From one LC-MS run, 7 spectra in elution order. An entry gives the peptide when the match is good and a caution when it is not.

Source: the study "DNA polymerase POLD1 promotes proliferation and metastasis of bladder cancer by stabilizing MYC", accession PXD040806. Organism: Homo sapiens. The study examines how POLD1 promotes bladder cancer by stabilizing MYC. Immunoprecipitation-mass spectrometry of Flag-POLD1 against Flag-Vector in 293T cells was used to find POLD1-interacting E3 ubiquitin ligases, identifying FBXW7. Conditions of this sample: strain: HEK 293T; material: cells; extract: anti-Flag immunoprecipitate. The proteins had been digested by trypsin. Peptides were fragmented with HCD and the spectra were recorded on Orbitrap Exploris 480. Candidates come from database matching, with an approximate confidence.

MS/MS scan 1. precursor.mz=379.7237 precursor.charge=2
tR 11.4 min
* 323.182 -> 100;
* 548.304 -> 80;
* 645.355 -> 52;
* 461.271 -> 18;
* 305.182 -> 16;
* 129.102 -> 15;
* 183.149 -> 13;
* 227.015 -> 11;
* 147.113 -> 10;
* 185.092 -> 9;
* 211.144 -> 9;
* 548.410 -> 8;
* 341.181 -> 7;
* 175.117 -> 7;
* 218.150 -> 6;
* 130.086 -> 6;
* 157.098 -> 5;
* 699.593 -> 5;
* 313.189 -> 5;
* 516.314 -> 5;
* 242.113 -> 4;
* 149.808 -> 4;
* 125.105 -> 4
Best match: LPSGVSAK
Certainty: confident, 99%
Modifications: none
Matched intensity: 88%
Organism: Homo sapiens
Stretches of unproven order: G4-V5
Assignments: [(147.11, "y_1 +K"), (218.15, "y_2 +A"), (305.18, "y_3 +S"), (461.27, "y_5 +GV"), (548.30, "y_6 +S"), (645.36, "y_7 +P"), (323.18, "y_7²⁺"), (211.14, "b_2 +LP"), (129.10, "y_1-H2O"), (130.09, "y_1-NH3"), (183.15, "a_2"), (157.10, "internal-GV"), (185.09, "internal-PS"), (242.11, "internal-PSG"), (341.18, "internal-PSGV")]

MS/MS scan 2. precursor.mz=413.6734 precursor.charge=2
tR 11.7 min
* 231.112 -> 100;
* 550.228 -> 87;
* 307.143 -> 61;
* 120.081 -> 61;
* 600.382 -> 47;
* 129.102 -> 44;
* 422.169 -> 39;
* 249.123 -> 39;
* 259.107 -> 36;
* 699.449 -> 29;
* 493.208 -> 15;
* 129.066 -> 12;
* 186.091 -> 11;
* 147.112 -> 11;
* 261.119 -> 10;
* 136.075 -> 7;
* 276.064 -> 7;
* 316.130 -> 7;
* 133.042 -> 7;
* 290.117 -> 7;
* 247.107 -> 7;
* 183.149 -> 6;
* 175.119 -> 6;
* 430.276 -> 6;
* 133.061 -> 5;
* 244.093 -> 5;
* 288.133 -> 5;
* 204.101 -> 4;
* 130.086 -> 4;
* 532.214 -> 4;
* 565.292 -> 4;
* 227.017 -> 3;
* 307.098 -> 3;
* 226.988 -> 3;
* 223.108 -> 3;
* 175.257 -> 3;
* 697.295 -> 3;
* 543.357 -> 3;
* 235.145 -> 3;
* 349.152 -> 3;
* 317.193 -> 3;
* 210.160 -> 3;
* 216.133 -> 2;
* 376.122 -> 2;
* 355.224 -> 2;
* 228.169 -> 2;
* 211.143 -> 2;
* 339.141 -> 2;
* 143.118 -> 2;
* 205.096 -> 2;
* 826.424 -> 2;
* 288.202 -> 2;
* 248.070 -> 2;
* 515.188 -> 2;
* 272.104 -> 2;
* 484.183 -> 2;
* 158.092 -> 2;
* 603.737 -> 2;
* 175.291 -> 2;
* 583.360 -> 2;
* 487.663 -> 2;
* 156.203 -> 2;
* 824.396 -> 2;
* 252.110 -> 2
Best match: EFGADC(+57.02)K
Certainty: confident, 99%
Modifications: carbamidomethylation on C6
Matched intensity: 60%
Organism: Homo sapiens
Stretches of unproven order: none
Assignments: [(147.11, "y_1 +K"), (307.14, "y_2 +C(+57.02)"), (422.17, "y_3 +D"), (493.21, "y_4 +A"), (247.11, "y_4²⁺"), (550.23, "y_5 +G"), (697.30, "y_6 +F"), (349.15, "y_6²⁺"), (129.10, "y_1-H2O"), (130.09, "y_1-NH3"), (290.12, "y_2-NH3"), (532.21, "y_5-H2O"), (259.11, "b_2-H2O"), (316.13, "b_3-H2O"), (249.12, "a_2"), (129.07, "internal-GA"), (205.10, "internal-FG"), (244.09, "internal-GAD"), (248.07, "internal-DC(+57.02)-CO"), (276.06, "internal-DC(+57.02)"), (120.08, "immonium F"), (133.04, "immonium C(cam)")]

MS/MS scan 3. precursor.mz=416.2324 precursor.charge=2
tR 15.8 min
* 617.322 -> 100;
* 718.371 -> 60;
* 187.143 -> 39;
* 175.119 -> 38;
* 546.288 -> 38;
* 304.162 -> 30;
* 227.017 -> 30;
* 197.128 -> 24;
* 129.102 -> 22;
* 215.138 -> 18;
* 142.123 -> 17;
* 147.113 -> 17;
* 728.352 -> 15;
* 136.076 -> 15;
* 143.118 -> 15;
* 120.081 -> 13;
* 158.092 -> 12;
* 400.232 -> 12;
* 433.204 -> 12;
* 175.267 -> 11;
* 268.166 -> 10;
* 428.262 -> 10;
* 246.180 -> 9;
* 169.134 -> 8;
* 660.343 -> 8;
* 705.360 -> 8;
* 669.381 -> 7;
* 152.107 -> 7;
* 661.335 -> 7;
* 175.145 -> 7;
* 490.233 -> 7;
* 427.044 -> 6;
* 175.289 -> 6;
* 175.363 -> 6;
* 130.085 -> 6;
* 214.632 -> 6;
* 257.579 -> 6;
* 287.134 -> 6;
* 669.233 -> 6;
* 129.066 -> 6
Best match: LTALEER
Certainty: confident, 99%
Modifications: none
Matched intensity: 57%
Stretches of unproven order: none
Assignments: [(175.12, "y_1 +R"), (304.16, "y_2 +E"), (433.20, "y_3 +E"), (546.29, "y_4 +L"), (617.32, "y_5 +A"), (718.37, "y_6 +T"), (215.14, "b_2 +LT"), (158.09, "y_1-NH3"), (287.13, "y_2-NH3"), (197.13, "b_2-H2O"), (268.17, "b_3-H2O"), (187.14, "a_2")]

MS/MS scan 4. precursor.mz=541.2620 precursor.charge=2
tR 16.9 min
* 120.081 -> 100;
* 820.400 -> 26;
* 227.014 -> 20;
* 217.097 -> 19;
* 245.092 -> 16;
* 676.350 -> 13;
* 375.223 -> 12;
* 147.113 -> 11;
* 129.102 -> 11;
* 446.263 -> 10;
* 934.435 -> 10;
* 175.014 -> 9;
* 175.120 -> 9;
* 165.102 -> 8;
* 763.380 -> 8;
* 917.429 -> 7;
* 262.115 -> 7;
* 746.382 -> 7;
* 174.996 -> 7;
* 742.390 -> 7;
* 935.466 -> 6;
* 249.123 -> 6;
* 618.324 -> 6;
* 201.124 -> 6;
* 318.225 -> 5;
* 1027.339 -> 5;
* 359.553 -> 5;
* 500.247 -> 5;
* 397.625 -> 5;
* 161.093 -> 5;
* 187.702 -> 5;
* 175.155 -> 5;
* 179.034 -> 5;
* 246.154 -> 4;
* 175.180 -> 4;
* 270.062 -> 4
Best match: FNGSTEALDK
Certainty: confident, 99%
Modifications: none
Matched intensity: 58%
Organism: Homo sapiens
Stretches of unproven order: T5-E6
Assignments: [(147.11, "y_1 +K"), (375.22, "y_3 +LD"), (446.26, "y_4 +A"), (676.35, "y_6 +TE"), (763.38, "y_7 +S"), (934.44, "y_9 +NG"), (262.12, "b_2 +FN"), (820.40, "b_8"), (129.10, "y_1-H2O"), (917.43, "y_9-NH3"), (245.09, "b_2-NH3"), (120.08, "immonium F")]

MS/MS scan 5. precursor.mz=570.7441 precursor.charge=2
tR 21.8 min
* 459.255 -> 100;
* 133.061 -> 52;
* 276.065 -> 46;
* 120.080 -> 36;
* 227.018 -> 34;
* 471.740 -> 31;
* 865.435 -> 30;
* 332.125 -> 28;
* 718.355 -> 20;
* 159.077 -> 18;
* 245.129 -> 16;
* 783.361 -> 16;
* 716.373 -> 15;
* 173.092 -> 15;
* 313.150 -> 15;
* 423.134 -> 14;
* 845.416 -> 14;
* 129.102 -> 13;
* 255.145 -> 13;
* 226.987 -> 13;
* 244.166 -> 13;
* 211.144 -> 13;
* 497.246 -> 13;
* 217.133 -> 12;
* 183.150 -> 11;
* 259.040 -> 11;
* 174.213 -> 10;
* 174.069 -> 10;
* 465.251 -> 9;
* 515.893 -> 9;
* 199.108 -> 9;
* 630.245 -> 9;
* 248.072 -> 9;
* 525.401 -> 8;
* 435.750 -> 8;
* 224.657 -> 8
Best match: DC(+57.02)FMQPGGTK
Certainty: probable, 90%
Modifications: carbamidomethylation on C2
Matched intensity: 36%
Organism: Homo sapiens
Stretches of unproven order: D1-C2, M4-Q5, P6-K10
Assignments: [(459.26, "y_5"), (718.36, "y_7 +MQ"), (276.07, "b_2 +DC(+57.02)"), (423.13, "b_3 +F"), (129.10, "y_1-H2O"), (248.07, "a_2"), (313.15, "internal-PGGT"), (120.08, "immonium F")]

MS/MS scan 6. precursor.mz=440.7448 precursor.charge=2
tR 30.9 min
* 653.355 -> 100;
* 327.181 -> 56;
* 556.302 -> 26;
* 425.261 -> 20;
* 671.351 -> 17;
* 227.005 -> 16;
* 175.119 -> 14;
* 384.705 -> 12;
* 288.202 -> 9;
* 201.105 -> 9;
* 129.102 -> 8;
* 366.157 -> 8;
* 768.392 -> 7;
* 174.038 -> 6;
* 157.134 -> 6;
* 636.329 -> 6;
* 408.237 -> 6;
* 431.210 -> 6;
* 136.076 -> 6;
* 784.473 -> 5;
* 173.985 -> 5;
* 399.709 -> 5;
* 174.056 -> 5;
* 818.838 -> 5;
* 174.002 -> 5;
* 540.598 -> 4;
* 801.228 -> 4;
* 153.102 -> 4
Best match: NLPMHLR
Certainty: confident, 99%
Modifications: none
Matched intensity: 65%
Organism: Homo sapiens
Stretches of unproven order: N1-L2
Assignments: [(175.12, "y_1 +R"), (288.20, "y_2 +L"), (425.26, "y_3 +H"), (556.30, "y_4 +M"), (653.36, "y_5 +P"), (327.18, "y_5²⁺"), (408.24, "y_3-NH3"), (636.33, "y_5-NH3"), (366.16, "internal-PMH")]

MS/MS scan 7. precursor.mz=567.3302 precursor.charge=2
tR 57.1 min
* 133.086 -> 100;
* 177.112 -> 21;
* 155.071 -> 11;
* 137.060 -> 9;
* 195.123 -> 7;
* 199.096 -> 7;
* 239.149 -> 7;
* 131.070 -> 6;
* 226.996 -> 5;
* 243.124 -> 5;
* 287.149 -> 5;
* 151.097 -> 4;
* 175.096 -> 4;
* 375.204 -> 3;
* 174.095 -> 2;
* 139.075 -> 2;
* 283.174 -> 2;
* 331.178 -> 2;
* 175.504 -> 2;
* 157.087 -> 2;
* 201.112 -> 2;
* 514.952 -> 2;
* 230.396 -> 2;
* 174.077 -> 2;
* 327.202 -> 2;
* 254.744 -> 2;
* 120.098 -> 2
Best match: no reliable match